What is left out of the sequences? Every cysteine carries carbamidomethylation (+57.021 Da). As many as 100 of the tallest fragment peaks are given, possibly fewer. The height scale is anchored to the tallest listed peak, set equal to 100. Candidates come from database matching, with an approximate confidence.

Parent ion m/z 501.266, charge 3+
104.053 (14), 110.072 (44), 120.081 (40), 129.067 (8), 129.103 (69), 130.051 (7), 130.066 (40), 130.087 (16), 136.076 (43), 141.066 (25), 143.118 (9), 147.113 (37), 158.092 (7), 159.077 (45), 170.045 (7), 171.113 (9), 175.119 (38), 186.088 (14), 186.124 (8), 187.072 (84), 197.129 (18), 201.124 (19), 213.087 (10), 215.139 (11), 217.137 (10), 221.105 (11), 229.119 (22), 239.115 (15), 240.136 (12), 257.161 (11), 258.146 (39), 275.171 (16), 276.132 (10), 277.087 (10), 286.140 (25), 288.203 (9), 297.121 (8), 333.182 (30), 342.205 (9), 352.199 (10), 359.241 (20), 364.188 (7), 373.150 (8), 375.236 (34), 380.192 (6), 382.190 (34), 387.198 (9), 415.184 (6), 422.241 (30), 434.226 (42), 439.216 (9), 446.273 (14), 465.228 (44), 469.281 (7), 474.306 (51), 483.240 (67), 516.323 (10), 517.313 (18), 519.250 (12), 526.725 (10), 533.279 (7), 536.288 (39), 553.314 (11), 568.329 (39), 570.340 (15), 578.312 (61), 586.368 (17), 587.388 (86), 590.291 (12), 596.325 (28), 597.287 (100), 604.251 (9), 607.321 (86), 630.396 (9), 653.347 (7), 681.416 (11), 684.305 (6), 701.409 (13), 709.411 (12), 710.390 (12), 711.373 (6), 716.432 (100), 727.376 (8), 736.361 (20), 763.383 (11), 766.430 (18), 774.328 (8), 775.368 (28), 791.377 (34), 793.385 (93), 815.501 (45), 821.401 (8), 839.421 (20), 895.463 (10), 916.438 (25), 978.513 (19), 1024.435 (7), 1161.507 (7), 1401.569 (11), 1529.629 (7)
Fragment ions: y7 at 793.385, y5 at 607.321, y1-H2O at 129.103, b4 at 483.240, b5-H2O at 578.312, b4-H2O at 465.228, imm H at 110.072, imm F at 120.081, y2-NH3 at 258.146, a5 at 568.329, y4 at 536.288, y1 at 147.113, b3 at 382.190, y3 at 422.241, y7-H2O at 775.368, b5 at 596.325, y6 at 736.361, b7 at 766.430, y2 at 275.171, y1-NH3 at 130.087, imm M at 104.053, y5-NH3 at 590.291, b6 at 709.411, a6 at 681.416, y2-H2O at 257.161, internal IHT at 352.199, a2 at 217.137
Assignment: MIHTLLGEANFQK [firm]
Mods: none
Calculated mass: 1500.7759 Da
Bonds covered: 10 of 12
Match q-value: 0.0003
From protein: Aminopeptidase N (pepN, A0A7H8UIF1)
Position in protein: 390-402
Protein's organism: Enterobacter cloacae

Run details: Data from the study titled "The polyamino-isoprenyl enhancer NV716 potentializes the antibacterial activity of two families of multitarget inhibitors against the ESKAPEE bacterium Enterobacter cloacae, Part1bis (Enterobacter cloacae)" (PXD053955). The sample material stems from Enterobacter cloacae. Digestion protease: trypsin. Instrument of acquisition: Q Exactive Plus. Where isotope peaks gave a fragment's charge, it was converted to its singly charged m/z.